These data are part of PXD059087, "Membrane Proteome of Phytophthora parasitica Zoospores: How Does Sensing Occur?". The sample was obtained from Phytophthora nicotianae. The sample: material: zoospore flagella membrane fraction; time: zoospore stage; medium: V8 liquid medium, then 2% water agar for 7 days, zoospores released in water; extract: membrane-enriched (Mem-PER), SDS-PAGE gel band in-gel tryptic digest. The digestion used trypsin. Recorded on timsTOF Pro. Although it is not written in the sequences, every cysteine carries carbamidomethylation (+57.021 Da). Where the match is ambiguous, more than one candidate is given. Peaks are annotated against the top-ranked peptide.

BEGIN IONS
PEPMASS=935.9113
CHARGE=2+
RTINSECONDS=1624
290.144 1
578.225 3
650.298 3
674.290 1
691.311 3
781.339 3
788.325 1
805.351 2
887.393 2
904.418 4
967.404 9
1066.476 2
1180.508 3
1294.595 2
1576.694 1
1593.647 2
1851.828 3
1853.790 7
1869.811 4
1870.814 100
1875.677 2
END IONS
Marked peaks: y2 = 290.144 | b5 = 578.225 | y5 = 650.298 | b6-NH3 = 674.290 | b6 = 691.311 | y6 = 781.339 | b7-NH3 = 788.325 | b7 = 805.351 | b8-NH3 = 887.393 | b8 = 904.418 | y8 = 967.404 | y9 = 1066.476 | y10 = 1180.508 | y14-NH3 = 1576.694 | p = 1870.814
Putative peptide: YNDGQLNVGEMSCIDR
P(correct): 90%
Alternatives: -
PTMs: only the fixed ones | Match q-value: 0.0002 | From protein: Mitochondrial import inner membrane translocase subunit (AM587_10005682, W2M6H5) | Position in protein: 53-68 | Order not shown by the fragments: Y1-Q5, G9-E10, S12-I14, D15-R16